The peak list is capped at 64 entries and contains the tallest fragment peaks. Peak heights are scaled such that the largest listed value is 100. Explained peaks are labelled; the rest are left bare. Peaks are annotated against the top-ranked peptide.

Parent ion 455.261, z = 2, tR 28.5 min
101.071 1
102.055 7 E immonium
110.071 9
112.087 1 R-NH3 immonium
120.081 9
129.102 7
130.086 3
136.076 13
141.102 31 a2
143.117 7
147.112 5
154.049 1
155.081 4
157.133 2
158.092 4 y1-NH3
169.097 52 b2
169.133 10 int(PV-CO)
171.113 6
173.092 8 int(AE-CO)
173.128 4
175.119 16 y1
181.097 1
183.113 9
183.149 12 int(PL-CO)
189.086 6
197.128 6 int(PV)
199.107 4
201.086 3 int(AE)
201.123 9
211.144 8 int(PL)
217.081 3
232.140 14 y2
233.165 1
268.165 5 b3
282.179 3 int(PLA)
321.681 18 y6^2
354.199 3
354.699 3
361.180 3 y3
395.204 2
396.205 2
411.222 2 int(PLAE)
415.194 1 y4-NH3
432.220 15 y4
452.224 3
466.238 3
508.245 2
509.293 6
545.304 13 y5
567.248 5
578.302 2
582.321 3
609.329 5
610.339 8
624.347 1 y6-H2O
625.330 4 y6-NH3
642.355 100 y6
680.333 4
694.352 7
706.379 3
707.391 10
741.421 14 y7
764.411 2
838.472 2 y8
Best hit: APVPLAEGR (near certain, 99%)
Mods: none | Molecular formula: C40H68N12O12 | Backbone bonds with an ion: 8 of 8 | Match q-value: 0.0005 | Precursor neutral mass: 908.507 Da

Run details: Cleaved with trypsin. The mass spectrometer was Q Exactive.